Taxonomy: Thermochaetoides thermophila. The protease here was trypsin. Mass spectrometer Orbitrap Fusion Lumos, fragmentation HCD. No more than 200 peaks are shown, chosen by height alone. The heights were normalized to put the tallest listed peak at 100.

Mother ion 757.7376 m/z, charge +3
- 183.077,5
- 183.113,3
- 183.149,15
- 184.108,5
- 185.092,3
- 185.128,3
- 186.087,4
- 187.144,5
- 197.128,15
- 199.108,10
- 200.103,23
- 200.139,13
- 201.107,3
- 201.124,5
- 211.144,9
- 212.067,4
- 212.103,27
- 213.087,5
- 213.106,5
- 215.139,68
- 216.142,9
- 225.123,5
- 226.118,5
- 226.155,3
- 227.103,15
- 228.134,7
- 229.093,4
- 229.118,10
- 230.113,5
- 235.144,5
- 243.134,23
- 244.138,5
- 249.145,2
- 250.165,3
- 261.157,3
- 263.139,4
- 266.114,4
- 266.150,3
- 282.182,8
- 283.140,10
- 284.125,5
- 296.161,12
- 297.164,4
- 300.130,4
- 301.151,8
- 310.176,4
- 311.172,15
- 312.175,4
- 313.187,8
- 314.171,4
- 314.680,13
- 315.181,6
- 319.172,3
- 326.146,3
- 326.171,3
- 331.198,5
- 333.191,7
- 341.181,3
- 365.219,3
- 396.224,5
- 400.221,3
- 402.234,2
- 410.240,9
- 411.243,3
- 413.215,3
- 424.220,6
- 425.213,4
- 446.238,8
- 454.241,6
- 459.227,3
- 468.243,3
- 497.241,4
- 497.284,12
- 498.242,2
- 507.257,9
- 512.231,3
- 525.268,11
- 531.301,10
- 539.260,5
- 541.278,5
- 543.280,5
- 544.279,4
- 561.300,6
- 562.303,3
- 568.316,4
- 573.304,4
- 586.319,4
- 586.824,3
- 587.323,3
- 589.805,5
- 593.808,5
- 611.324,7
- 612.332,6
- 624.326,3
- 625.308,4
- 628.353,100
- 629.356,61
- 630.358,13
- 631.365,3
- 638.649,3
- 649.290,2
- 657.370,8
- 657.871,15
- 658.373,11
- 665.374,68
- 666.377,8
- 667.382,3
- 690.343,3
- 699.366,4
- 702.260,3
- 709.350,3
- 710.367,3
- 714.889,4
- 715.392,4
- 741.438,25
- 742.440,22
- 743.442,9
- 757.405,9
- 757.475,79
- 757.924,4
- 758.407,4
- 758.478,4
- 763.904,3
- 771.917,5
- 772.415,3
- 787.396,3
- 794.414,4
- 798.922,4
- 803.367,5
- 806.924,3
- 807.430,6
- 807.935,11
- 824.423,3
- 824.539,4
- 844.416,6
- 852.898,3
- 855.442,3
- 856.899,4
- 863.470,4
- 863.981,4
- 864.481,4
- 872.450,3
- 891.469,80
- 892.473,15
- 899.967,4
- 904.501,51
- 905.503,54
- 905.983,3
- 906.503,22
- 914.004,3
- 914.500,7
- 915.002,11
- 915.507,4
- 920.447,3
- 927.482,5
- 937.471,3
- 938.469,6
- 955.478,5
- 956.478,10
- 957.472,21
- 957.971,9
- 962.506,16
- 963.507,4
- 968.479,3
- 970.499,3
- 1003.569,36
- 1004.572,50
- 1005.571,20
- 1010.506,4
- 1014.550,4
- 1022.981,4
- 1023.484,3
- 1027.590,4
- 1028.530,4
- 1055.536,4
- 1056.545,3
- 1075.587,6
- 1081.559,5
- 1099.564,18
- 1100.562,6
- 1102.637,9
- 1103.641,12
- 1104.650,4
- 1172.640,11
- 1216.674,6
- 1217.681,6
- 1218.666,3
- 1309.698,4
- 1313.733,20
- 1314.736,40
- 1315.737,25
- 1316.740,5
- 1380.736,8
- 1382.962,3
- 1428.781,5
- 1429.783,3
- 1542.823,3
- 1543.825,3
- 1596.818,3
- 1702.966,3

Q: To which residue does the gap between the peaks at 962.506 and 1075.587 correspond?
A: It works out to 113.081, which fits leucine or isoleucine (L/I) (residue mass 113.084).

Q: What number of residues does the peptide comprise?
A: 22 residues long.

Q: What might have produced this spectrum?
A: AKAEGLELDTAPIAPEPAPQPR
Confidence in the match: 99%

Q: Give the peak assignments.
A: 183.113 b(2)-NH3, 200.139 b(2), 249.145 y(4)++, 266.150 int. PAP, 282.182 int. API, 333.191 y(6)++, 341.181 b(7)-H2O++, 400.221 b(4), 446.238 y(8)++, 497.284 y(4), 541.278 b(11)-H2O++, 568.316 y(5), 589.805 b(12)-H2O++, 665.374 y(6), 666.377 y(6) isotope, 667.382 y(6) 2nd isotope, 699.366 b(7), 794.414 y(7), 891.469 y(8), 892.473 y(8) isotope, 927.482 b(9), 962.506 y(9), 963.507 y(9) isotope, 1028.530 b(10), 1075.587 y(10), 1081.559 b(11)-H2O, 1099.564 b(11), 1100.562 b(11) isotope, 1172.640 y(11), 1309.698 b(13), 1380.736 b(14)